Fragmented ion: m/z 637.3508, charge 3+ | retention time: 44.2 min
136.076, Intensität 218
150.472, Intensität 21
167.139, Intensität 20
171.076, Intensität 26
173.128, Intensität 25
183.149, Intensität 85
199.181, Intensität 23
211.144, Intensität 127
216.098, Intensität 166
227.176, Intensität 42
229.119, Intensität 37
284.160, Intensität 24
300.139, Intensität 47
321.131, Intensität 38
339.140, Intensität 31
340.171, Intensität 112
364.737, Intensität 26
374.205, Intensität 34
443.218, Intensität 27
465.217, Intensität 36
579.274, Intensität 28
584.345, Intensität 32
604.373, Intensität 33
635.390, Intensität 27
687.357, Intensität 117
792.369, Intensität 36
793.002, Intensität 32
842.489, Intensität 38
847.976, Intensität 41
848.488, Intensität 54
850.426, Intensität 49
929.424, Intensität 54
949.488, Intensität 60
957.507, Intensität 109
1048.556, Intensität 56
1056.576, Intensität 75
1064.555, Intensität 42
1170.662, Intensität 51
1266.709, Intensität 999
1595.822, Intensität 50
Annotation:
  604.373 y5
  842.489 y7 +TH
  957.507 y8 +D
  1056.576 y9 +V
  1266.709 y11 +PL
  847.976 y15(2+)
  216.098 b2 +TN
  183.149 int(LP-CO)
  211.144 int(LP)
  229.119 int(LD)
Putative peptide: TNLDSLPLVDTHSKRTL
Conf.: probable, 90%
Other contenders: none found
Mods: none
Chemical formula: C82H140N24O28
Theoretical neutral mass: 1909.0269 Da
Mass error: +1.9 ppm
Share of listed intensity explained: 54%
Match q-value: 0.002
Source protein: Vimentin (VIM, P08670)
Location: 426-442
Organism: Homo sapiens
Neutral mass: 1909.031 Da

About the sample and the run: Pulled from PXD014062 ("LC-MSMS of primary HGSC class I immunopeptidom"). The biological material was derived from Homo sapiens. Sample conditions: material: ovarian tumor tissue; clinical group: high-grade serous ovarian carcinoma; extract: MHC class I immunoprecipitated peptides (W6/32). Undigested sample; no protease applied. Data were collected on Q Exactive HF.